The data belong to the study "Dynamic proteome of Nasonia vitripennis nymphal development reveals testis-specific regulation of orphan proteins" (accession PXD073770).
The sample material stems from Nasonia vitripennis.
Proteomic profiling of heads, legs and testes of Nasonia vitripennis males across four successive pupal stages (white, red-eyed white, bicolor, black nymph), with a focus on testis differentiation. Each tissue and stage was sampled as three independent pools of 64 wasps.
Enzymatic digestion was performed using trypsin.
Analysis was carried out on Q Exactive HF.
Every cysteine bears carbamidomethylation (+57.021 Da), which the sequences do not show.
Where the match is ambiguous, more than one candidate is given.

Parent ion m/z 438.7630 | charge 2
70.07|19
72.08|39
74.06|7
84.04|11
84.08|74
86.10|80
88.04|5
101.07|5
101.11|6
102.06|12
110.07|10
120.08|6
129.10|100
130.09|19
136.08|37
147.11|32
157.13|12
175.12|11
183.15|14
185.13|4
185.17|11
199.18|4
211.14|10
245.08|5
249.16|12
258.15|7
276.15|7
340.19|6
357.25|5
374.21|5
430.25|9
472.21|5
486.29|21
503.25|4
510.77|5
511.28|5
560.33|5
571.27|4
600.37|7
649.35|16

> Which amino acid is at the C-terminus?
Lysine [K].

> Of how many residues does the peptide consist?
The peptide is 7 residues long.

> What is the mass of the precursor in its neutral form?
Evaluating 2 × (m/z − 1.00728) gives 875.511 Da.

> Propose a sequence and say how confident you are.
KVYPLEK (prob. 0.99)

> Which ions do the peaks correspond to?
70.07 (immonium P), 72.08 (immonium V), 84.04 (immonium E-H2O), 84.08 (immonium K-NH3), 86.10 (immonium L/I), 101.11 (a1), 102.06 (immonium E), 129.10 (y1-H2O), 130.09 (y1-NH3), 136.08 (immonium Y), 147.11 (y1), 211.14 (b2-NH3), 258.15 (y2-H2O), 276.15 (y2), 340.19 (internal-PLE), 374.21 (b3-NH3), 430.25 (precursor-NH3++), 486.29 (y4), 503.25 (internal-YPLE), 649.35 (y5)

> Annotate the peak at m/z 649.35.
m/z 649.35 = y5; the last 5 residues (YPLEK), charge 1+.

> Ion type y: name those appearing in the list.
y1, y2, y4 and y5.